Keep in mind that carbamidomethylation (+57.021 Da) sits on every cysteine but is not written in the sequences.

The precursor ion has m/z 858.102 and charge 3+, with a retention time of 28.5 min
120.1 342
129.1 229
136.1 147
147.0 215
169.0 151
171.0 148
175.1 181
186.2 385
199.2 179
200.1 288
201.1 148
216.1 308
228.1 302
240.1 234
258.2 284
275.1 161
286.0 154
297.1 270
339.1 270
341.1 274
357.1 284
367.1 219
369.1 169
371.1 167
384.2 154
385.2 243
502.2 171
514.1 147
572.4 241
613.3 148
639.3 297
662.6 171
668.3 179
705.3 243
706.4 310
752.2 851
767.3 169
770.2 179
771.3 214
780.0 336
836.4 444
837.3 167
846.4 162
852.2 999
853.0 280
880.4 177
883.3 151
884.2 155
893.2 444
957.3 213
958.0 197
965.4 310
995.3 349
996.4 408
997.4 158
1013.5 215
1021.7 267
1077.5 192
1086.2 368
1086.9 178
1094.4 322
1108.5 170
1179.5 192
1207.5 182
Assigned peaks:
  120.1 F immonium
  147.0 y1
  216.1 b2
  258.2 y2-NH3
  275.1 y2
  286.0 b3-NH3
  371.1 y3-NH3
  384.2 b4-H2O or y6++
  385.2 b4-NH3
  502.2 y4
  514.1 b5-NH3
  639.3 y5
  668.3 b12++
  706.4 y12++
  767.3 y6
  770.2 b7-H2O
  780.0 y13++
  836.4 y14++
  852.2 parent-H2O+++
  880.4 y7
  893.2 y15++
  995.3 y8
  996.4 b9-H2O
  997.4 b9-H2O isotope
  1021.7 y17++
  1086.2 y18++
  1108.5 y9
  1179.5 y20++
First choice: QSSVEQELLFSSELDIQHNIQK [almost certain, 99%]
Modifications: none; Monoisotopic mass: 2571.2817 Da; Cleavages seen: 16 of 21; Source protein: CLIP-associating protein (chb, Q9NBD7); Residues: 1122-1143; Taxon: Drosophila melanogaster; Order not fixed by the main ion series: Q1-S2, S3-V4, Q6-E7, N19-I20

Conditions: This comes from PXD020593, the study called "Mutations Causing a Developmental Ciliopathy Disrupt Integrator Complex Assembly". The study's record names Drosophila melanogaster and Homo sapiens. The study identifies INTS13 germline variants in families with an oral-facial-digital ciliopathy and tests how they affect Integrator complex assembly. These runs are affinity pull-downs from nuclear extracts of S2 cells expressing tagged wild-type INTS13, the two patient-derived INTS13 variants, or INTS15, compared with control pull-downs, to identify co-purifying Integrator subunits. Protein cleavage by trypsin. MS used: Orbitrap Fusion. Fragments were measured at unit resolution, so match them within 0.5 m/z.